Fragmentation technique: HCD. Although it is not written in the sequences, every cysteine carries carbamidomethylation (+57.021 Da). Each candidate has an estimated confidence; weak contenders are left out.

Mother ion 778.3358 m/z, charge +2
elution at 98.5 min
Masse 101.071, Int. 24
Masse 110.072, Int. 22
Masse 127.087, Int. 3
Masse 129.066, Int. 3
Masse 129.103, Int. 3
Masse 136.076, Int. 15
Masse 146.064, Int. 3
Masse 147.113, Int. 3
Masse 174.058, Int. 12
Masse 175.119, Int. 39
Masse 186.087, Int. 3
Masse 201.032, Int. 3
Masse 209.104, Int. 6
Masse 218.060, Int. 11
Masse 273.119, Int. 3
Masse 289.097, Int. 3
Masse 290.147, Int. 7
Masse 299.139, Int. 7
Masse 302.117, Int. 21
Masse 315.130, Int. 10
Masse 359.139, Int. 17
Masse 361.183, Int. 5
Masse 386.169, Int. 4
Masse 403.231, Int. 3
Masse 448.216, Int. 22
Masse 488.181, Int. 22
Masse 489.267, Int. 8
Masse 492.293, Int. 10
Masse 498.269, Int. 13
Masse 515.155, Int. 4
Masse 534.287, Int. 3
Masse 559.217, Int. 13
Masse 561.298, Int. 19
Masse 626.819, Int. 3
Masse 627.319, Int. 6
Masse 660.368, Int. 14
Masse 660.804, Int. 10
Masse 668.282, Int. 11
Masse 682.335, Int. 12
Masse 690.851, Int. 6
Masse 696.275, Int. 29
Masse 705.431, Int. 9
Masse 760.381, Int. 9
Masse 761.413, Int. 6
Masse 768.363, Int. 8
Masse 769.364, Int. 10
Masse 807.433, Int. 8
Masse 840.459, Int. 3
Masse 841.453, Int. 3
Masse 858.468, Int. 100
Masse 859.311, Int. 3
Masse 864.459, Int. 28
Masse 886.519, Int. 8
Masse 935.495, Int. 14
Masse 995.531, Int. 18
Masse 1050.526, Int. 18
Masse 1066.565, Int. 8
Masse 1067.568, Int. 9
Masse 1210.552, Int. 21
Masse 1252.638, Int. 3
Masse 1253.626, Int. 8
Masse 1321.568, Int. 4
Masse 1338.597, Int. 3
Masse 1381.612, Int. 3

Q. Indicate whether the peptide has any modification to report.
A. No reportable modification.

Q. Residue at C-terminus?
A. Arginine (R).

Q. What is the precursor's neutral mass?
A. In daltons, 1554.657, from (m/z − 1.00728) × 2.

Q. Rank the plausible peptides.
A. {"GCQCDAGFVLSADR": "99%"}

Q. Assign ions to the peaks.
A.
- 175.119: y1
- 864.459: y8
- 101.071: immonium Q
- 448.216: y4
- 1210.552: y11
- 561.298: y5
- 1050.526: y10
- 660.368: y6
- 935.495: y9
- 218.060: b2
- 660.804: y12-H2O(2+)
- 807.433: y7
- 290.147: y2
- 361.183: y3
- 273.119: y2-NH3

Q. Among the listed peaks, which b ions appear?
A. b2.

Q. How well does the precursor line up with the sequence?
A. The m/z calculates to 778.3350, so the error is +1.0 ppm.

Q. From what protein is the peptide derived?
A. IgGFc-binding protein (FCGBP, Q9Y6R7), residues 1986 to 1999.

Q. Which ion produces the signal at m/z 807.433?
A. Assignment for m/z 807.433: y7, i.e. the last 7 residues (FVLSADR), charge 1+.